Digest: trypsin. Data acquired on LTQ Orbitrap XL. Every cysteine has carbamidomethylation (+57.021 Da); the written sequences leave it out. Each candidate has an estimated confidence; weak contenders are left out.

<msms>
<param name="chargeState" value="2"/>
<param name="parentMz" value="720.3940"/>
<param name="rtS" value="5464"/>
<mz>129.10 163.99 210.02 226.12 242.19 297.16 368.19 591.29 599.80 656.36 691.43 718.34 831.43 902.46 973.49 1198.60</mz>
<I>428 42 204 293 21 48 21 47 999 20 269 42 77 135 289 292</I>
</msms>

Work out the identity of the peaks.
718.34 y6+
831.43 y7+
902.46 y8+
973.49 y9+
1198.60 y11+
599.80 y11++
656.36 y12++
242.19 b2+
591.29 y11-NH3++
226.12 int(PQ)
297.16 int(PQA)
368.19 int(PQAA)

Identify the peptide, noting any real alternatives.
KLPQAAIDEEVAR
Reliability: 99%

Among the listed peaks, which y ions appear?
y6, y7, y8, y9, y11 and y12.

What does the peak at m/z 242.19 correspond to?
mz=242.19; ion=b2+; description=the first 2 residues (KL), charge 1+

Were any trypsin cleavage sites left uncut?
After K1; 1 in total.